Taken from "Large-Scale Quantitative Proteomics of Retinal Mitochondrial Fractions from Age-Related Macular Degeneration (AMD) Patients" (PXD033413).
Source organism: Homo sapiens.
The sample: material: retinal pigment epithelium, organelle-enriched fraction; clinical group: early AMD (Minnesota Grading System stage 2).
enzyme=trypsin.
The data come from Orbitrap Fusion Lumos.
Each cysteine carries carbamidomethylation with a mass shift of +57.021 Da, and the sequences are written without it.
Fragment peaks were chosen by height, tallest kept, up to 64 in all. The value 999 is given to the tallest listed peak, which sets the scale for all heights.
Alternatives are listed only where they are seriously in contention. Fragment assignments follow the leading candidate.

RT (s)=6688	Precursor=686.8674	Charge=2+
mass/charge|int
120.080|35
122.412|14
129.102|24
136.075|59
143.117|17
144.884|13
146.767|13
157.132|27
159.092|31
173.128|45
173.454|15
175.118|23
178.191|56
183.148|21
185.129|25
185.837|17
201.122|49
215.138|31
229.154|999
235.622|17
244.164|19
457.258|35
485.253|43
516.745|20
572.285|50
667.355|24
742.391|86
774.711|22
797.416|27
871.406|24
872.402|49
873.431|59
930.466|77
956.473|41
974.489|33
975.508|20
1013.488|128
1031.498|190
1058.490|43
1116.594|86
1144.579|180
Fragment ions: 136.075 Imm-Y, 157.132 a2, 173.128 SL-CO internal, 185.129 b2, 201.122 SL internal, 229.154 y2, 457.258 a4, 485.253 b4, 572.285 b5, 667.355 b6-H2O, 742.391 b7, 873.431 b8, 956.473 b9-H2O, 974.489 b9, 1013.488 b10-H2O, 1031.498 b10, 1116.594 a11, 1144.579 b11
Best match: AIYHSLGMTGIPI [very high]
PTMs: none
Molecular formula: C63H101N15O17S
Calculated monoisotopic mass: 1371.7221 Da
Share of listed intensity explained: 77%
Source protein: Sterol carrier protein 2 (SCP2, P22307)
Protein's organism: Homo sapiens